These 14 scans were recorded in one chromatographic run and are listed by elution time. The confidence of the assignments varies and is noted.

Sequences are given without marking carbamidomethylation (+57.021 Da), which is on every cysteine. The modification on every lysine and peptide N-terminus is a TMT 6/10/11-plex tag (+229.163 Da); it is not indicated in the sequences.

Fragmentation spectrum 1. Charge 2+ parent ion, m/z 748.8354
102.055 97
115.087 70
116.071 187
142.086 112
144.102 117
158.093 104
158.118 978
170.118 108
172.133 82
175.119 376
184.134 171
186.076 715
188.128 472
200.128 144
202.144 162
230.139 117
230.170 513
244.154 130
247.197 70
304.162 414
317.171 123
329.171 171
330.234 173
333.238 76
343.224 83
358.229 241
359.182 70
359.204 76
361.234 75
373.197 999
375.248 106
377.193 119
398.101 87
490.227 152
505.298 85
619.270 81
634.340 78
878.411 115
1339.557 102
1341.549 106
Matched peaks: intact tag 230.17, y_2 304.16, y_1 175.12, b_1 358.23, a_1 330.23, y_4 490.23, b_5 878.41, y_1-17 158.09, E immonium 102.06, b_2 505.30, y_5 619.27, b_3 634.34
Best hit: QFEDEEGEER - 90%

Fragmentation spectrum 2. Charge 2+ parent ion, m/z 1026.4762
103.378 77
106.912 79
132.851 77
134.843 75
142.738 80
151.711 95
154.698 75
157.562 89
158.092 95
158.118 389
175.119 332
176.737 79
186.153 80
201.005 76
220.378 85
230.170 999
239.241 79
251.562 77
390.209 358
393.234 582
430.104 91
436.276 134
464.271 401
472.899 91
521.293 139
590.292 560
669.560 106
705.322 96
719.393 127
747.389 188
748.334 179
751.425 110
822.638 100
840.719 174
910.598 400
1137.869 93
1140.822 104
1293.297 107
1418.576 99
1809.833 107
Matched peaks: intact tag 230.17, b_1 393.23, y_6 590.29, b_2 464.27, y_4 390.21, y_1 175.12, b_5 747.39, b_3 521.29, a_2 436.28, a_5 719.39, y_7 705.32, y_1-17 158.09
Best hit: YAGPEAAGQGDTDAEAGSR - 90%

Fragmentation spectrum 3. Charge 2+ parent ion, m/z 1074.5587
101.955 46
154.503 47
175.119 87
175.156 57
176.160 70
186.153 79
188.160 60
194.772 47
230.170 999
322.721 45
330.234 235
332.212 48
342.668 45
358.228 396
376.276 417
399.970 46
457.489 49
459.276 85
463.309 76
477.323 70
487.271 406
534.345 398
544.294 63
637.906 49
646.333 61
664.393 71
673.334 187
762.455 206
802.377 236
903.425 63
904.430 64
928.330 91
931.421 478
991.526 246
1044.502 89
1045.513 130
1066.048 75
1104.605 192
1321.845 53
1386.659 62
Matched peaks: intact tag 230.17, b_6 931.42, y_1 376.28, b_2 487.27, y_3 534.35, b_1 358.23, y_8 991.53, b_5 802.38, a_1 330.23, y_5 762.46, y_9 1104.61, b_4 673.33, b_7 1044.50, a_2 459.28, prec-17^2 1066.05, y_2 477.32, a_6 13C 904.43, a_6 903.43, b_3 544.29, b_11 1386.66
Best hit: QEGEEEIIGGDVEGTK - 99%

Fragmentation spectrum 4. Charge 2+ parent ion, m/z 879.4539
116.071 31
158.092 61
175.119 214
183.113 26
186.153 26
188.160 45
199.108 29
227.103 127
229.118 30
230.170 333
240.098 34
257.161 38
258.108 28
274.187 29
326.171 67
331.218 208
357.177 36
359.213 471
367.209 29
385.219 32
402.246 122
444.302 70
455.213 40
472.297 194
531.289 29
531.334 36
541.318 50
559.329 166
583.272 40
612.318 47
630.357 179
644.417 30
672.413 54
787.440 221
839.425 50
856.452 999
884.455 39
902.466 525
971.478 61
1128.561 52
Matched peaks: y_7 856.45, b_6 902.47, b_1 359.21, intact tag 230.17, b_5 787.44, y_1 175.12, a_1 331.22, b_2 472.30, y_5 630.36, b_3 559.33, internal-PE 227.10, y_3 402.25, a_2 444.30, internal-PEV 326.17, y_1-17 158.09, y_8 971.48, b_4 672.41, b_8 1128.56, b_3-18 541.32, y_7-17 839.43, internal-PEVEQ 583.27, internal-PEVE 455.21, b_6-18 884.46, y_2-17 257.16, internal-VEQ 357.18, a_3 531.33, internal-EQ-18 240.10, y_3-17 385.22, internal-LD 229.12, a_4 644.42, y_2 274.19, y_4 531.29, internal-PE-28 199.11, internal-EQ 258.11
Best hit: ELSLDDPEVEQVR - 90%

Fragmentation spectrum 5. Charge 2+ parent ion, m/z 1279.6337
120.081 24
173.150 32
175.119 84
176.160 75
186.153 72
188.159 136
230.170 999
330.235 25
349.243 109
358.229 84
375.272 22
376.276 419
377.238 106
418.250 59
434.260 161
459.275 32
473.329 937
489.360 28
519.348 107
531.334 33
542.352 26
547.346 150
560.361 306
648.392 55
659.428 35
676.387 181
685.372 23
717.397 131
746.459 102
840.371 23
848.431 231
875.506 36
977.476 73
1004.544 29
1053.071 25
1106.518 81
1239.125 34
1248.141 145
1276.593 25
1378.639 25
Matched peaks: intact tag 230.17, y_2 473.33, y_1 376.28, y_3 560.36, b_6 848.43, b_4 676.39, b_2 434.26, b_3 547.35, a_1 349.24, a_3 519.35, b_1 377.24, y_5 746.46, b_8 1106.52, b_7 977.48, a_4 648.39, y_6 875.51, y_4 659.43, y_7 1004.54, y_3-18 542.35, b_10-18 1276.59, F immonium 120.08
Best hit: FGLEGDEESTM[Oxidation]LEESVSPK - 99%

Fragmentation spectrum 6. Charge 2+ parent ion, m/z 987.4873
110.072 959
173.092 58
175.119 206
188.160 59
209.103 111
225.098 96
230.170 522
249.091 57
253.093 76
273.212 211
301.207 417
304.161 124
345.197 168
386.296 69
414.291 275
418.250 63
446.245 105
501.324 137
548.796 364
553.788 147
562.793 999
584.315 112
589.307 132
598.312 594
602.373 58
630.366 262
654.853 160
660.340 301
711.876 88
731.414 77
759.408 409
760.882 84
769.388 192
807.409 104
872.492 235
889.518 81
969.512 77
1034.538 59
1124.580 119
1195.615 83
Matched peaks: intact tag 230.17, b_4 660.34, y_1 175.12, b_1 345.20, y_2 304.16, b_2 446.25, b_5 807.41, a_2 418.25, b_7 1034.54
Best hit: DTVDFLNYTATAEER - 90%

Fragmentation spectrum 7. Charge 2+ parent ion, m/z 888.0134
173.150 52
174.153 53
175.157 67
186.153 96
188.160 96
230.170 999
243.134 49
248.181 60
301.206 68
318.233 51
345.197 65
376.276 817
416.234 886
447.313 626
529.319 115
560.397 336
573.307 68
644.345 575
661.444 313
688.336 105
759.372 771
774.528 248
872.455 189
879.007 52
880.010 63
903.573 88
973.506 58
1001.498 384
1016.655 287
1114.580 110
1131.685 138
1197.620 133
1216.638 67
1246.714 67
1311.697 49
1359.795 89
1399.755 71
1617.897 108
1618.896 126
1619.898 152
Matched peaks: intact tag 230.17, b_2 416.23, y_1 376.28, b_4 644.35, y_8 1131.69, b_3 529.32, y_10 1359.80, b_11 1399.76, b_1 301.21, y_9 1246.71, prec-18^2 879.01
Best hit: ADIDLLTEEIGK - 90%

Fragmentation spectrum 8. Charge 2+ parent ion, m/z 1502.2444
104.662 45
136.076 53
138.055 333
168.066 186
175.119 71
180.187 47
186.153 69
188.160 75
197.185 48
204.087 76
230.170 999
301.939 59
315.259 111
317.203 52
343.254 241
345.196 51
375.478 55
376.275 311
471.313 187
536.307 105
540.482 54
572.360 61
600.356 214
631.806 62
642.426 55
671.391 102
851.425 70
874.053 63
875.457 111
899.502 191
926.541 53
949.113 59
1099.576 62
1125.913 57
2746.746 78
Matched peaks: intact tag 230.17, y_1 376.28, b_1 343.25, b_3 600.36, b_6 899.50, b_2 471.31, y_7 875.46, a_1 315.26, y_2 536.31, b_4 671.39, b_8 1099.58, a_3 572.36
Best hit: LQEALDAEMLEDEAGVGGAGPGGACK - 90%

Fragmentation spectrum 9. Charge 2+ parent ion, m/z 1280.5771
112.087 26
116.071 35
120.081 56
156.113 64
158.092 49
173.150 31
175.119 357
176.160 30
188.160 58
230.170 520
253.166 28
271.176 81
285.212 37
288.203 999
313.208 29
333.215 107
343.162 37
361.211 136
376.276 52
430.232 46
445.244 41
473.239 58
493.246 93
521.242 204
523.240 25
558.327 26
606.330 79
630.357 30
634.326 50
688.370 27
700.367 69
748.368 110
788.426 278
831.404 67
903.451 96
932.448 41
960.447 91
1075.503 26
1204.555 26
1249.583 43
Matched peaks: y_2 288.20, intact tag 230.17, y_1 175.12, y_7 788.43, b_2 521.24, b_1 361.21, b_4 748.37, a_1 333.22, y_8 903.45, a_2 493.25, b_6-64 960.45, y_2-17 271.18, a_3 606.33, b_5-64 831.40, F immonium 120.08, b_3 634.33, y_1-17 158.09, internal-LND 343.16, y_5 630.36, y_10 1075.50, y_11-18 1204.56, R-17 immonium 112.09
Best hit: MCINM[Oxidation]EWGAFGDDGTLNDIR - 99%

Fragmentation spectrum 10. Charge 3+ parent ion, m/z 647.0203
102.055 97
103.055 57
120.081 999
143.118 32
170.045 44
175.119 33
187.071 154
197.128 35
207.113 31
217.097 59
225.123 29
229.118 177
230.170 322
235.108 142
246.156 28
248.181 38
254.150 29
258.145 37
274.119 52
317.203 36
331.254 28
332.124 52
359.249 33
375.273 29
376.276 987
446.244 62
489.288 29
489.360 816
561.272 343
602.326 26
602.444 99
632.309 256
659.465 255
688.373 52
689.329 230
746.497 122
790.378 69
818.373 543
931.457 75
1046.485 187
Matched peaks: F immonium 120.08, y_1 376.28, y_2 489.36, b_6 818.37, b_3 561.27, intact tag 230.17, b_4 632.31, y_4 659.47, b_5 689.33, b_8 1046.49, internal-LD 229.12, internal-DA 187.07, internal-FS 235.11, y_5 746.50, y_3 602.44, E immonium 102.06, b_7 931.46, a_6 790.38, b_2 446.24, internal-FS-18 217.10, internal-SGL 258.15, b_1 317.20, y_1-17 359.25, internal-FS-28 207.11
Best hit: SEDAGELDFSGLLK - 99%

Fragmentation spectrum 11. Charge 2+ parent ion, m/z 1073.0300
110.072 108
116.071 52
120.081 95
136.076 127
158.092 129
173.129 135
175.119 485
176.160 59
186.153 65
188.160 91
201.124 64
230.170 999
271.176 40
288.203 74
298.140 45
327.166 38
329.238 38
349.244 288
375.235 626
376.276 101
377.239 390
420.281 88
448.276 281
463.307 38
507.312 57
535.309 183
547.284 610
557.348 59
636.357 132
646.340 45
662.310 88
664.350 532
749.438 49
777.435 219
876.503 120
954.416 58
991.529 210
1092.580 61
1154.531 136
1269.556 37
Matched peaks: intact tag 230.17, y_3 375.24, y_5 547.28, b_4 664.35, y_1 175.12, b_1 377.24, a_1 349.24, b_2 448.28, b_5 777.44, b_7 991.53, b_3 535.31, y_10 1154.53, internal-TV-28 173.13, a_4 636.36, y_1-17 158.09, Y immonium 136.08, b_6 876.50, F immonium 120.08, a_2 420.28, y_6 662.31, y_2 288.20, internal-TV 201.12, b_8 1092.58, y_8 954.42, a_3 507.31, a_5 749.44, b_4-18 646.34, y_2-17 271.18, y_11 1269.56
Best hit: FASEIVDTVYEDGDSIR - 99%

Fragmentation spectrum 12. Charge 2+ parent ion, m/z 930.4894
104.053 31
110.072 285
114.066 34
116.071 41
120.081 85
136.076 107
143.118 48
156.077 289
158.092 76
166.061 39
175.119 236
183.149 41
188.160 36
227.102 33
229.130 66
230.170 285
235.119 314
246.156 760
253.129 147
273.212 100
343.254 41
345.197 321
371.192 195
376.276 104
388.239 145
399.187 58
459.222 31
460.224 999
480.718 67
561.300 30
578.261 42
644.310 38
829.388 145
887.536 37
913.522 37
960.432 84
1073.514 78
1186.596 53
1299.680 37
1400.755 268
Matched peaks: b_2 460.22, y_2 246.16, b_1 345.20, intact tag 230.17, y_13 1400.76, y_1 175.12, b_6 829.39, b_7 960.43, b_8 1073.51, y_1-17 158.09, y_2-17 229.13, b_9 1186.60, b_4 644.31, b_10 1299.68, M immonium 104.05, y_5 561.30
Best hit: DDPSGQMLLLLSDAR - 99%

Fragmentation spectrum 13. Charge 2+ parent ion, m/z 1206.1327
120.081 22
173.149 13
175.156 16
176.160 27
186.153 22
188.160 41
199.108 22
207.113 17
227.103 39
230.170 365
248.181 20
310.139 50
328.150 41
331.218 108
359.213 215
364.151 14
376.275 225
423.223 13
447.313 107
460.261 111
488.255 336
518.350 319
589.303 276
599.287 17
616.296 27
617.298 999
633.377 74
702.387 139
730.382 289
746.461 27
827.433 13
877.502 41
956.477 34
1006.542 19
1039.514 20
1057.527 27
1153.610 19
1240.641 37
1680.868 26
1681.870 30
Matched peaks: no ion series assigned
Best hit: no reliable match

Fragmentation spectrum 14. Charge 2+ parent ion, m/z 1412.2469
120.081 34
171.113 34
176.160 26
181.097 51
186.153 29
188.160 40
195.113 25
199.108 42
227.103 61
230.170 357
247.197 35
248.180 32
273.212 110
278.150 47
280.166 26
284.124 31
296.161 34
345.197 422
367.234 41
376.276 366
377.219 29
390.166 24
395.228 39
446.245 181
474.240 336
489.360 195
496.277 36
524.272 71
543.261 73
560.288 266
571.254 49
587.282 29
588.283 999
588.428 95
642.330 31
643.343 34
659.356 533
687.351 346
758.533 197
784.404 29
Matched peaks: b_3 588.28, a_4 659.36, b_1 345.20, y_1 376.28, intact tag 230.17, b_4 687.35, b_2 474.24, a_3 560.29, y_5 758.53, y_2 489.36, a_2 446.25, y_3 588.43, internal-PPTVE 524.27, internal-PE 227.10, internal-PT-18 181.10, b_3-17 571.25, internal-PPT-18 278.15, internal-PT 199.11, internal-VPPT 395.23, internal-PPT 296.16, F immonium 120.08, internal-GL 171.11, internal-GPE 284.12, b_5 784.40, internal-PP 195.11, internal-PEY 390.17
Best hit: DENVPPTVEFGPEYFDGLVIK - 90%

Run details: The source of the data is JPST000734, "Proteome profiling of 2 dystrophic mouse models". The biological material was derived from Mus musculus. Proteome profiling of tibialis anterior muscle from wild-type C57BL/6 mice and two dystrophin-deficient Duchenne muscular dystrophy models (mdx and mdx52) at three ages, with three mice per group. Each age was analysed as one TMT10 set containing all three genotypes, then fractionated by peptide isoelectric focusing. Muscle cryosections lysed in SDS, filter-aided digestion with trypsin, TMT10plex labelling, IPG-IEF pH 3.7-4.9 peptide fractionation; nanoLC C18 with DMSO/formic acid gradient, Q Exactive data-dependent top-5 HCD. The sample: strain: C57BL/6 background; material: tibialis anterior muscle; health: mixed: healthy and Duchenne muscular dystrophy models; multiplexed genotypes: wild type, mdx, mdx52 (3 mice each); fraction: IEF fraction 07. Protease used: trypsin. Instrument: Q Exactive; fragmentation: HCD.